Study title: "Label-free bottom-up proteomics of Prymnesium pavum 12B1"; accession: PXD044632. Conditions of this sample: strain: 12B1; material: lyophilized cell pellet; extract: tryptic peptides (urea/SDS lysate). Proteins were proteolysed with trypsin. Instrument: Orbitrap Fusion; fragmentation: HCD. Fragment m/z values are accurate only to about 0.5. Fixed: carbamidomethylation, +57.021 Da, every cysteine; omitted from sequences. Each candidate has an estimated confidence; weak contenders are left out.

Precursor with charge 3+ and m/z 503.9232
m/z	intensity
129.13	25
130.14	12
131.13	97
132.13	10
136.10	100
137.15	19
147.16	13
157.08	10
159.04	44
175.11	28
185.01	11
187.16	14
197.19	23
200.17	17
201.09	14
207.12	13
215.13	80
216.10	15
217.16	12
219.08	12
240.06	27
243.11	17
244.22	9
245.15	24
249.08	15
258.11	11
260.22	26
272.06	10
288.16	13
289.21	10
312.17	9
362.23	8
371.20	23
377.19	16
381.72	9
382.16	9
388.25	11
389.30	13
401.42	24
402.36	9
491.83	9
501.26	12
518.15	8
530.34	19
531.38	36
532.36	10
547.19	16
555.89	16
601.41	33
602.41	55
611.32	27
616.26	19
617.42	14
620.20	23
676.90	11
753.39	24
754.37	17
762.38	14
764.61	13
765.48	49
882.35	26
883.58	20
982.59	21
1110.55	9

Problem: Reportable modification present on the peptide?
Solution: No modifications to list.

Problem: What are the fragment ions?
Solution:
* 175.11 = y1 +R
* 388.25 = y3 +NV
* 501.26 = y4 +L
* 616.26 = y5 +D
* 753.39 = y6 +H
* 377.19 = y6 2+
* 882.35 = y7 +E
* 159.04 = b2 +SA
* 272.06 = b3 +I
* 157.08 = y1-H2O
* 131.13 = a2

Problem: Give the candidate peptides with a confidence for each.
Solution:
1. SAIEQVEHDLNVR, very strong

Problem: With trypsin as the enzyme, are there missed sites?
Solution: No missed cleavages.

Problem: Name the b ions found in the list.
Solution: b2 and b3.

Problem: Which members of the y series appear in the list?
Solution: y1, y3, y4, y5, y6 and y7.